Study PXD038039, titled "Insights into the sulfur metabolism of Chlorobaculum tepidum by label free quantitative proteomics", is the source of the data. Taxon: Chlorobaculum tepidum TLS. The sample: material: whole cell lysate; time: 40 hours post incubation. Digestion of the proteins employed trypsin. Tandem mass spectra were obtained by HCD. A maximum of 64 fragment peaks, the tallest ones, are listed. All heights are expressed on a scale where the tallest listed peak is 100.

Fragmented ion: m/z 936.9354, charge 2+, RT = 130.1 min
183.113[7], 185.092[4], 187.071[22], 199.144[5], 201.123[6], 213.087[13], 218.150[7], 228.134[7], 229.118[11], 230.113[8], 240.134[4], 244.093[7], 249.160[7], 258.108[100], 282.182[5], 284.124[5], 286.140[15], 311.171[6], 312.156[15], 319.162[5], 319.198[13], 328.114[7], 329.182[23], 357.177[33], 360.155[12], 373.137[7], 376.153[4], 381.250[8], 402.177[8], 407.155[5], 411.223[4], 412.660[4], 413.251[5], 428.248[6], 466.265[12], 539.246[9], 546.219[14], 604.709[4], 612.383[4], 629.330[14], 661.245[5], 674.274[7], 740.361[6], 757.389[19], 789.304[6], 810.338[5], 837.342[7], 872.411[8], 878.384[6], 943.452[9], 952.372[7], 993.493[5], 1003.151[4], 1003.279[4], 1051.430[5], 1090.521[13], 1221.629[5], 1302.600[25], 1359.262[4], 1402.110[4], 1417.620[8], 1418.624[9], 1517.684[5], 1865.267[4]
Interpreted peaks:
218.150 → y2
319.198 → y3
466.265 → y4
629.330 → y5
757.389 → y6
872.411 → y7
943.452 → y8
1090.521 → y9
1302.600 → y11
1417.620 → y12
258.108 → b3
357.177 → b4
201.123 → y2-NH3
740.361 → y6-NH3
230.113 → a3
329.182 → a4
185.092 → int. DP-CO
187.071 → int. GE
199.144 → int. VV
213.087 → int. DP
229.118 → int. EV
244.093 → int. DQ
286.140 → int. GEV
312.156 → int. VDP
328.114 → int. DPD
360.155 → int. PDF
407.155 → int. DQY
411.223 → int. VVDP
546.219 → int. PDFAD
674.274 → int. PDFADQ
1418.624 → y12+i
Possible sequences:
- AGEVVDPDFADQYFTAK [near certain]
Elemental formula: C85H121N19O29
Explained intensity: 71%
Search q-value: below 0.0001
Protein: Rhodanese domain-containing protein (CT0843, Q8KE47)
Protein positions: 129-145
Neutral mass: 1871.856 Da
Residues the ladder does not order: A1-E3, P7-D8, A16-K17